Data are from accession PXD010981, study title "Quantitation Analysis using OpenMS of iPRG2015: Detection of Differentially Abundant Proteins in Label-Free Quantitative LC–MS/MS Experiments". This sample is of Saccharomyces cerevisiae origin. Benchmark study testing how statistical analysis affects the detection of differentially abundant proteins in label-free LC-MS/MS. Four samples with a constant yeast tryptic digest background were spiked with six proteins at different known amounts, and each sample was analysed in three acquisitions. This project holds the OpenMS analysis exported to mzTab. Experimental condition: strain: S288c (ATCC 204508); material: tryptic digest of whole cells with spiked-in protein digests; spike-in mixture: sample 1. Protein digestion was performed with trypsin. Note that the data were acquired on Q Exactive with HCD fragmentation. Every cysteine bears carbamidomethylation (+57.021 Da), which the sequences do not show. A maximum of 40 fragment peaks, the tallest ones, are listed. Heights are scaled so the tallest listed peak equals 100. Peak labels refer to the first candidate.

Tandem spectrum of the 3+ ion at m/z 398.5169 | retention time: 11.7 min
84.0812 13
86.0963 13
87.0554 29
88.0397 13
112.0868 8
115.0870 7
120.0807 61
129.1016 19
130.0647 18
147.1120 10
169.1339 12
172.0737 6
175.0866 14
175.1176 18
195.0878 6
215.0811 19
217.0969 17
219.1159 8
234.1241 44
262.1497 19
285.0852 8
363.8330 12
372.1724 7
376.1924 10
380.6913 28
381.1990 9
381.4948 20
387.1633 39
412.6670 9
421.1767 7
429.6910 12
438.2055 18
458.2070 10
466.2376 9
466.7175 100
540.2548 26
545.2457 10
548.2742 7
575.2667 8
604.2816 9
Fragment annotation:
- y1 +R, 175.1176
- y2 +S, 262.1497
- y3 +N, 376.1924
- y5 +NN, 604.2816
- y6++ +R, 380.6913
- y7++ +D, 438.2055
- y8++ +G, 466.7175
- y9++ +F, 540.2548
- y7-NH3++, 429.6910
- y8-NH3++, 458.2070
- a1, 87.0554
- a2, 234.1241
- imm(D), 88.0397
- imm(R-NH3), 112.0868
- imm(F), 120.0807
Best candidate: NFGDRNNNSR (almost certain, 99%)
Molecular formula: C46H72N20O18; Calculated mass: 1192.5333 Da; Explained intensity: 57%; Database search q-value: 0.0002; From protein: Suppressor protein STM1 (STM1, P39015); Protein positions: 221-230